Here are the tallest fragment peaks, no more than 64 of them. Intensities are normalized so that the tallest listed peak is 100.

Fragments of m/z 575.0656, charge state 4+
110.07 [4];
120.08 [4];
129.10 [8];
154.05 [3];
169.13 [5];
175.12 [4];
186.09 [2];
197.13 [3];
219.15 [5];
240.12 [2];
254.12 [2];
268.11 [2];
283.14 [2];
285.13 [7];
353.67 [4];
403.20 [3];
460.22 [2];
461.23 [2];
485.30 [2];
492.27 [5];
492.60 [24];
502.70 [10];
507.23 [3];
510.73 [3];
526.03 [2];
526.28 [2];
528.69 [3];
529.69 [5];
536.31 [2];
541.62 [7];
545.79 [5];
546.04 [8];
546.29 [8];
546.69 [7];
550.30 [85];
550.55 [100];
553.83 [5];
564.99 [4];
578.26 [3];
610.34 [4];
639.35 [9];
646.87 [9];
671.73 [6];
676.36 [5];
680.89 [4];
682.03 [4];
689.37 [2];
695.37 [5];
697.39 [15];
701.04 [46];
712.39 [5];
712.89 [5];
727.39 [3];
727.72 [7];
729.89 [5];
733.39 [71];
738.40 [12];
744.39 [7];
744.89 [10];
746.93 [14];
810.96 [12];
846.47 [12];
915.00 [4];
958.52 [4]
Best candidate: VPGQSHAQVTWHKRGGSLPVR
Certainty: confident, 99%
Other candidates: nothing close
Calculated mass: 2296.2301 Da
Matched intensity: 67%
Backbone bonds with an ion: 13 of 20
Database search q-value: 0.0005
Organism: Homo sapiens
Neutral mass: 2296.233 Da
Order taken from the database: K13-V20
Identified fragments: y1 175.12, y9(2+) 485.30, y10(2+) 553.83, y11(2+) 646.87, y12(2+) 697.39, y13(2+) 746.93, y14(2+) 810.96, y15(2+) 846.47, y16(2+) 915.00, y16(3+) 610.34, y17(2+) 958.52, y17(3+) 639.35, y18(3+) 682.03, y19(3+) 701.04, y19(4+) 526.03, y20(3+) 733.39, y20(4+) 550.30, b2 197.13, b8(2+) 403.20, a2 169.13, internal PGQ 283.14, internal PGQSH 507.23, internal PGQSHA 578.26, immonium H 110.07, y19(4+) iso1 526.28, y20(4+) iso1 550.55

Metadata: Source organism: Homo sapiens. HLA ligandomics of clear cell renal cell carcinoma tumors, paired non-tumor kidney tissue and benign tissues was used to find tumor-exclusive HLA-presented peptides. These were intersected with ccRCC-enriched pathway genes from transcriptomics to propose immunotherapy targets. The sample: material: tumor tissue; clinical group: clear cell renal cell carcinoma; extract: HLA class II peptides (Tü39 and L243 immunoprecipitation). Measurement was carried out with no protease digestion. Recorded with HCD fragmentation (instrument: LTQ Orbitrap).